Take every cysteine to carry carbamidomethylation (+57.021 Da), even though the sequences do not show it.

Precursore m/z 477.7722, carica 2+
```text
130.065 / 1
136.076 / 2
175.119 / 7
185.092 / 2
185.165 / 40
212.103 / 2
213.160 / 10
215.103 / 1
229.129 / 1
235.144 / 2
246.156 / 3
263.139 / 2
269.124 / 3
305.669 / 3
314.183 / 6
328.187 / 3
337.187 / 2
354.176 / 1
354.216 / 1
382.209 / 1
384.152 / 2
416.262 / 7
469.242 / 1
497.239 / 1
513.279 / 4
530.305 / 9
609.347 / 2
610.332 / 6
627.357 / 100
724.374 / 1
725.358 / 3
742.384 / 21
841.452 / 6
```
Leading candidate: IVDPNGLAR (confidence 0.99)
Molecular formula: C41H71N13O13
Theoretical neutral mass: 953.5294 Da
Precursor mass error: +0.4 ppm
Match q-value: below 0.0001
From protein: Transcription factor ETV6 (ETV6, P41212)
Protein positions: 370-378
Taxon: Homo sapiens
Measured neutral mass: 953.530 Da
Order not fixed by the main ion series: G6-L7
Peak annotations: {"y1+": 175.119, "y2+": 246.156, "y4+": 416.262, "y5+": 530.305, "y6+": 627.357, "y6++": 314.183, "y7+": 742.384, "y8+": 841.452, "b2+": 213.160, "b3+": 328.187, "y2-NH3+": 229.129, "y5-NH3+": 513.279, "y6-NH3+": 610.332, "y6-NH3++": 305.669, "y7-H2O+": 724.374, "y7-NH3+": 725.358, "a2+": 185.165, "internal-PN": 212.103, "internal-VD": 215.103, "internal-PNG": 269.124, "internal-PNGL": 382.209, "internal-DPNG": 384.152}

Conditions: Sample origin: Homo sapiens. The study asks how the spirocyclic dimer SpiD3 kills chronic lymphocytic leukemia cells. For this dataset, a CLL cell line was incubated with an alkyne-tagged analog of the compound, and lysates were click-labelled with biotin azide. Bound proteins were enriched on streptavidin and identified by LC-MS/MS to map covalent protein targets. Conditions of this sample: strain: OSU-CLL; material: cells; treatment: alkyne-tagged analog 19; time: 2 h; extract: click-chemistry biotin azide streptavidin pull-down, tryptic digest. Proteins were cut into peptides with trypsin. The instrument in this experiment was Orbitrap Fusion Lumos; ions were fragmented by HCD.